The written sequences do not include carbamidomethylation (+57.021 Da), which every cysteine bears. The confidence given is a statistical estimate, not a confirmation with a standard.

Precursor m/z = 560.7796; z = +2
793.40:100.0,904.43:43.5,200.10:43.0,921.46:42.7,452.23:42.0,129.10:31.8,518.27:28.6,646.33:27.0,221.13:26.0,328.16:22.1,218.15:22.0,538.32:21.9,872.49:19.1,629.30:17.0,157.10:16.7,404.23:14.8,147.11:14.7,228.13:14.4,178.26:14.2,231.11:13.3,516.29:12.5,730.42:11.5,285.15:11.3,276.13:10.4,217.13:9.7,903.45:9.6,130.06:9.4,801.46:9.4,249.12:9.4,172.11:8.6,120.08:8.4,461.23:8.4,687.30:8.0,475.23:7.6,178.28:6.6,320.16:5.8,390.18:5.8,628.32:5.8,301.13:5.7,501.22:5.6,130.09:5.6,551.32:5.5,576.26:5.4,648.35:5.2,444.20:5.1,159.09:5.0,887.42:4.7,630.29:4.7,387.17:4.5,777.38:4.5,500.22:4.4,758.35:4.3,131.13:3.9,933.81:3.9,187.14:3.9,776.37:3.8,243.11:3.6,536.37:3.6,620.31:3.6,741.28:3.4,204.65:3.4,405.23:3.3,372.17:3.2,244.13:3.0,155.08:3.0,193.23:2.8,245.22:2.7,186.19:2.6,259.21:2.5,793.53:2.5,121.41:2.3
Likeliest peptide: (carb)-GVQFQNWAK
Estimated confidence: 0.85
PTMs: carbamylation on the N-terminus; Theoretical neutral mass: 1119.5461 Da; Bond coverage: 7 of 8; Protein match: L-gulonolactone oxidase (Gulo, P58710); Position in protein: 7-15; Precursor neutral mass: 1119.545 Da
What each peak is: 120.08 -> imm. F | 129.10 -> y1-H2O | 130.09 -> y1-NH3 | 147.11 -> y1 | 159.09 -> imm. W | 172.11 -> a2 | 200.10 -> b2 | 218.15 -> y2 | 228.13 -> internal VQ | 243.11 -> internal QN | 276.13 -> internal QF | 301.13 -> internal NW | 328.16 -> b3 | 372.17 -> internal NWA | 390.18 -> internal FQN | 404.23 -> y3 | 461.23 -> y7++ | 475.23 -> b4 | 500.22 -> internal QNWA | 518.27 -> y4 | 576.26 -> internal FQNW | 629.30 -> y5-NH3 | 646.33 -> y5 | 776.37 -> y6-NH3 | 793.40 -> y6 | 904.43 -> y7-NH3 | 921.46 -> y7

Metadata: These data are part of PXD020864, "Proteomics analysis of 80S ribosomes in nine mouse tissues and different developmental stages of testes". organism=Mus musculus. Digested with trypsin. Fragment spectra were generated by HCD and measured on Orbitrap Fusion Lumos.